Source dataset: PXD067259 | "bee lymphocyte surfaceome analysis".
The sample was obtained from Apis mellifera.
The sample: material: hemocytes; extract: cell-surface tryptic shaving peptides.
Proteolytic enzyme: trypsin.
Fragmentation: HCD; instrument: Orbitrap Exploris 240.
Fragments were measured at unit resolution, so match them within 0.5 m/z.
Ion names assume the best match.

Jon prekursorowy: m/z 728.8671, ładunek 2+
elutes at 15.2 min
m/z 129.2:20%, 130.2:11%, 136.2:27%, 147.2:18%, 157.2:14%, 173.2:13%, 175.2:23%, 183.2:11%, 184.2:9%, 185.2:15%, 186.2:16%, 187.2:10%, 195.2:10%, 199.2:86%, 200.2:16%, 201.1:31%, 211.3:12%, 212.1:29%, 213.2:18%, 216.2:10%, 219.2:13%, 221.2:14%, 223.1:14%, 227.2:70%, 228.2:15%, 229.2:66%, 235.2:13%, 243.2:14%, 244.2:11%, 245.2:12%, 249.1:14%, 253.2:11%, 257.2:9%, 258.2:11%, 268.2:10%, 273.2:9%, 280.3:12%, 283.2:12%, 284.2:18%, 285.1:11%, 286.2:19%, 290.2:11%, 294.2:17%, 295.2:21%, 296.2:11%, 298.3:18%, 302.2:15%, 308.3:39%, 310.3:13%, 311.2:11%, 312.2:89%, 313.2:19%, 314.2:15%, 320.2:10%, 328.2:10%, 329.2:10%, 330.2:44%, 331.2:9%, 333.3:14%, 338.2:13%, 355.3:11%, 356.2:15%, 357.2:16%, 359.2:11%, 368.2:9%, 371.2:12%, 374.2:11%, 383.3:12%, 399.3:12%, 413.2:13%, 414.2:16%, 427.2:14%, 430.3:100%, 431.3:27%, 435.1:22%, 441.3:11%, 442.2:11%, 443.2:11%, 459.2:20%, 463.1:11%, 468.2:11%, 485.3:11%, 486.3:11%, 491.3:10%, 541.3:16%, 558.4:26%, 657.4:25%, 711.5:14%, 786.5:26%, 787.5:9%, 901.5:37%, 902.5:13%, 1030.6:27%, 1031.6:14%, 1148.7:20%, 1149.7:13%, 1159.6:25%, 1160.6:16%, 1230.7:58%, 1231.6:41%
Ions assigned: y1 +R 175.2, y3 +TG 333.3, y4 +P 430.3, y5 +Q 558.4, y6 +V 657.4, y6^2+ 329.2, y7 +E 786.5, y8 +D 901.5, y9 +E 1030.6, y10 +E 1159.6, y11 +A 1230.7, b2 +IL 227.2, b3 +A 298.3, b4 +E 427.2, y1-H2O 157.2, y4-NH3 413.2, y5-NH3 541.3, b3-H2O 280.3, a2 199.2, a4 399.3, y4 iso1 431.3, y7 iso1 787.5, y8 iso1 902.5, y9 iso1 1031.6, y10 iso1 1160.6, y11 iso1 1231.6
Call: ILAEEDEVQPTGR
Probability: 0.99
Next best: none found
Chemical formula: C61H101N17O24 | Mass error: -0.6 ppm | Share of listed intensity explained: 38% | Bonds covered: 10 of 12 | Protein's organism: Apis mellifera | Observed mass: 1455.720 Da | Termini: one end was not made by the enzyme | Stretches of unproven order: T11-G12